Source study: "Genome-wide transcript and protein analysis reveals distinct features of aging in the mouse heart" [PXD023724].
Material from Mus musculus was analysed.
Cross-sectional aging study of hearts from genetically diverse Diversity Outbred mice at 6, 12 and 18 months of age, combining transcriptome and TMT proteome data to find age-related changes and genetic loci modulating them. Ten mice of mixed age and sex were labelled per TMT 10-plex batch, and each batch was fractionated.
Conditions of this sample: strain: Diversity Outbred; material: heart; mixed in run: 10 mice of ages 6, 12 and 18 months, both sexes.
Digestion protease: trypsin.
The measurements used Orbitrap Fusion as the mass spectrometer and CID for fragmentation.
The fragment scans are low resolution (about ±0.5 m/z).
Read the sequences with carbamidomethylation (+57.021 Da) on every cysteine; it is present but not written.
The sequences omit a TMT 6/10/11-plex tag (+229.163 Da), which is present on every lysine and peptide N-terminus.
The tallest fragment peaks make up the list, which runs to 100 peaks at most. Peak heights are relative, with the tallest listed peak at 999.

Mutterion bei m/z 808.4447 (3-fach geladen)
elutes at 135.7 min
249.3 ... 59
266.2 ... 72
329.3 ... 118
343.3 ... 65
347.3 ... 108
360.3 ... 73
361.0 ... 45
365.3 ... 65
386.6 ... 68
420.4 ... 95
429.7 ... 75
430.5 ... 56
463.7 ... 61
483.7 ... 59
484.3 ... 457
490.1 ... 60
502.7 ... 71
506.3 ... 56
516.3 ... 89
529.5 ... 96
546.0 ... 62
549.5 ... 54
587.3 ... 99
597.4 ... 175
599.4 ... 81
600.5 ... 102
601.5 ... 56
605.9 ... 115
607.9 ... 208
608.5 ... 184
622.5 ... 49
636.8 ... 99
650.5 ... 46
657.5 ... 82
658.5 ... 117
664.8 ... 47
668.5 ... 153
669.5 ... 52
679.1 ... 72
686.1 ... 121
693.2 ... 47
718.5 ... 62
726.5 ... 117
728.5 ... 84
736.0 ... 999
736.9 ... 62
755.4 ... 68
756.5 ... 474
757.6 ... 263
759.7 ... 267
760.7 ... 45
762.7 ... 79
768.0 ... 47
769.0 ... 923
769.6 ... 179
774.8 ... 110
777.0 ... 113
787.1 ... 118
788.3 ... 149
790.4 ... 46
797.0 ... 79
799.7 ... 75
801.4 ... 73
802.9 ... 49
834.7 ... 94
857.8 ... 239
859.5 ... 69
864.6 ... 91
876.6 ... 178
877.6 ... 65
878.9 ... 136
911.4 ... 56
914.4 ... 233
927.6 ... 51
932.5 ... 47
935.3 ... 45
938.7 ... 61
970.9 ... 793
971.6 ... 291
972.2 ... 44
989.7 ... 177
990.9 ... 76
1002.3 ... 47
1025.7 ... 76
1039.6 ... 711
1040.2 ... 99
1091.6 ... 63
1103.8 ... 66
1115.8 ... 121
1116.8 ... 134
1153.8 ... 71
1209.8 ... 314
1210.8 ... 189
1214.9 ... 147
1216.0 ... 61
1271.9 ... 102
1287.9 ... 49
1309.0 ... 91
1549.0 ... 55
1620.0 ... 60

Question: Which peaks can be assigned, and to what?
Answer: y3 = 347.3, y4 = 484.3, y5 = 597.4, y6 = 668.5, y8 = 876.6, y9 = 989.7, y11 = 1209.8, y12 = 1309.0, y16 2+ = 834.7, b1 = 343.3, b3 = 529.5, b4 = 600.5, b5 = 657.5, b6 = 756.5, b7 = 857.8, b10 = 1115.8, b11 = 1214.9, b11 2+ = 607.9, b12 = 1271.9, b12 2+ = 636.8, b14 2+ = 774.8, b16 2+ = 878.9, b17 2+ = 914.4, b18 2+ = 970.9, b19 2+ = 1039.6, b20 3+ = 736.0, b21 3+ = 769.0, y6-H2O = 650.5, y15-H2O = 1549.0, y3-H2O or b5 2+ = 329.3, y6 13C = 669.5, b6 13C = 757.6, y8 13C = 877.6, y9 13C = 990.9, y11 13C = 1210.8, b11 13C = 1216.0

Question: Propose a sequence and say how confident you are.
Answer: ISVAGVTSGNVGYLAHAIHQVT, 99%

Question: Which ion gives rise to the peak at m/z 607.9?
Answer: That's b11 2+ at m/z 607.9, in other words the first 11 residues (ISVAGVTSGNV), charge 2+.

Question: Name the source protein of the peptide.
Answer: Aspartate aminotransferase, mitochondrial (Got2, P05202), residues 408 to 429.

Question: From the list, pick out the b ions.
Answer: b1, b3, b4, b5, b6, b7, b10, b11, b12, b14, b16, b17, b18, b19, b20 and b21.